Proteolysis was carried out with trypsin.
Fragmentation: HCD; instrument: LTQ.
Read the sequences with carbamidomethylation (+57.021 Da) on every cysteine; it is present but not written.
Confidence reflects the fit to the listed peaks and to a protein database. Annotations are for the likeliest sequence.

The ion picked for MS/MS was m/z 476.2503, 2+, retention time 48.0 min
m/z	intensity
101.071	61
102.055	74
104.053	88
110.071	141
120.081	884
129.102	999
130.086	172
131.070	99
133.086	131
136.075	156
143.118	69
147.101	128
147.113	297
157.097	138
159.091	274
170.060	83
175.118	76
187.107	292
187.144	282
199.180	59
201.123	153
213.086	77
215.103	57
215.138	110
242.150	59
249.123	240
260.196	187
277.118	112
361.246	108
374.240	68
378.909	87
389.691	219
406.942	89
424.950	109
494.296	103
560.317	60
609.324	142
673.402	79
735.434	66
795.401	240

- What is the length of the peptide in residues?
  8 residues.

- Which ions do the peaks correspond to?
  129.102	a2
120.081	F immonium
147.113	y1
159.091	W immonium
795.401	y6
389.691	y6-NH3^2
260.196	y2
130.086	y1-NH3
609.324	y5
157.097	b2
494.296	y4

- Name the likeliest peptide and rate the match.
  GVWDSFLK, probability 0.99

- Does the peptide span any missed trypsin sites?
  No.